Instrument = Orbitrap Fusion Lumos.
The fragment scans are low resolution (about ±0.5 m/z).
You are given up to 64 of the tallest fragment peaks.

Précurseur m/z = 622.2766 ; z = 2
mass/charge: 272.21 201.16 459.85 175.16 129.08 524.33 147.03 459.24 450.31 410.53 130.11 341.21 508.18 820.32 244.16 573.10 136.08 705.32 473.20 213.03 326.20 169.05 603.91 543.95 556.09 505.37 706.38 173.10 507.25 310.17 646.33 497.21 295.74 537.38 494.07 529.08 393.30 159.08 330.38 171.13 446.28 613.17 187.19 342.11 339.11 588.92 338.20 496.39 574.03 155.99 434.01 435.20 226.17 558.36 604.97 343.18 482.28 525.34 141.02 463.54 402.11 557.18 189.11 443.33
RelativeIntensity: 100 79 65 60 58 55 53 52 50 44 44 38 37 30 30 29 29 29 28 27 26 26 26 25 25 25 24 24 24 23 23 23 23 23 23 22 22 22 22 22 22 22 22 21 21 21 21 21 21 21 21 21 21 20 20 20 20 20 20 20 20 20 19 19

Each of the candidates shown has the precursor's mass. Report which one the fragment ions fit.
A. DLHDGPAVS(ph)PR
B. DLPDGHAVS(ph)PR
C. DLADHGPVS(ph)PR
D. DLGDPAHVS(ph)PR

B

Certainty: 99%
Matched peaks: 175.16 -> y1, 272.21 -> y2, 459.85 -> y8++, 508.18 -> y9++, 326.20 -> b3, 341.21 -> y3-H3PO4, 705.32 -> y7-H3PO4, 820.32 -> y8-H3PO4, 459.24 -> y9-H3PO4++, 201.16 -> a2, 613.17 -> parent-H2O++